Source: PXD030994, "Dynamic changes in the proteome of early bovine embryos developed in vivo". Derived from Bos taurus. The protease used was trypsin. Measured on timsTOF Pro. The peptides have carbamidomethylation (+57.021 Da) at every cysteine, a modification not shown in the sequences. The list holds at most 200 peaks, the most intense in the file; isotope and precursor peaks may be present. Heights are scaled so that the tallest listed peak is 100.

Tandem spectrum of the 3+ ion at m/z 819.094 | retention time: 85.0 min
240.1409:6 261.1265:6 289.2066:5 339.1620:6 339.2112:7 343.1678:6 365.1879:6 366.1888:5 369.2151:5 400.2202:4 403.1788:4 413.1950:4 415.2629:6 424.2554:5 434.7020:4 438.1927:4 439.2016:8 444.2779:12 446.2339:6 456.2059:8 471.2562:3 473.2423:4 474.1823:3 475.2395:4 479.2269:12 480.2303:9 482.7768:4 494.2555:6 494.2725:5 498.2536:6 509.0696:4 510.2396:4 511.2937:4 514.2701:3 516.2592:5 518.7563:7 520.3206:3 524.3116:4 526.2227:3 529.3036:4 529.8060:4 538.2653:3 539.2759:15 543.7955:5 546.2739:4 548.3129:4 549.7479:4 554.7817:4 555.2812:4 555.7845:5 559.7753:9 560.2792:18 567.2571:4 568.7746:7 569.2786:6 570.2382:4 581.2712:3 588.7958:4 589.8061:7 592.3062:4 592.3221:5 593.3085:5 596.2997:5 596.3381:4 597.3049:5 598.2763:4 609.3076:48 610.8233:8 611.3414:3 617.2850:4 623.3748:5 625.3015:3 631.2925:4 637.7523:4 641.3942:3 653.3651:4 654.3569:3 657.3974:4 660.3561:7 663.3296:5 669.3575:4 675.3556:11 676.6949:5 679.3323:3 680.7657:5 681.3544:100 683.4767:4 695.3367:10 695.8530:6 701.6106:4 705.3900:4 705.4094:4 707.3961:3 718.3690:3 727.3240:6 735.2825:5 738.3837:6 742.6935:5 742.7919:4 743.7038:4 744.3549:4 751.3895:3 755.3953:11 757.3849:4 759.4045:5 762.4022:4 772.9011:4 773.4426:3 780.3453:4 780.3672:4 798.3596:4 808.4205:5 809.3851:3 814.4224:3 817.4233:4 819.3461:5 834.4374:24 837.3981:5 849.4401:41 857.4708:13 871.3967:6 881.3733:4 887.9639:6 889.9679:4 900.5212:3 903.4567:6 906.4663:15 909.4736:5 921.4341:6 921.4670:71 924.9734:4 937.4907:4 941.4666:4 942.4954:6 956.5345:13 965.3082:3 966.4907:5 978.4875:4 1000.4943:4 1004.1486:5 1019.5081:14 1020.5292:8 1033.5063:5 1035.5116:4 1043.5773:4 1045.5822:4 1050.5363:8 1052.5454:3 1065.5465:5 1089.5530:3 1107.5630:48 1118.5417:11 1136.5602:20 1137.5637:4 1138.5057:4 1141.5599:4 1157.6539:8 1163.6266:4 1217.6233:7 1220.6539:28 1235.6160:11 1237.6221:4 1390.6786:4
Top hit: LGPAAEAAPAGETVISVSELINAM(+15.99)K - very high
Chemical formula: C106H179N27O37S | Matched intensity: 43% | Source protein: Mitochondrial proton/calcium exchanger protein (LETM1, Q0VCA3) | Protein positions: 627-651 | Protein's organism: Bos taurus | Measured neutral mass: 2454.260 Da | Residues whose order the peaks leave open: L1-E6, P9-A10, A23-K25
Identified fragments:
y(3) 365.1879
internal-SVSE 403.1788
internal-PAGET 456.2059
y(4) 479.2269
b(6) 539.2759
y(5) 592.3221
y(11) 2+ 610.8233
y(6)-CH4SO 641.3942
y(12) 2+ 660.3561
b(8) 681.3544
y(6) 705.3900
y(7)-NH3 817.4233
y(7) 834.4374
b(10) 849.4401
y(8)-CH4SO 857.4708
y(17) 2+ 887.9639
y(8)-H2O 903.4567
b(11) 906.4663
y(8) 921.4670
y(9)-CH4SO 956.5345
y(9) 1020.5292
b(12) 1035.5116
y(21)-NH3 2+ 1050.5363
y(10)-H2O 1089.5530
y(10) 1107.5630
b(13)-H2O 1118.5417
b(13) 1136.5602
b(13) 13C 1137.5637
b(14)-H2O 1217.6233
y(11) 1220.6539
b(14) 1235.6160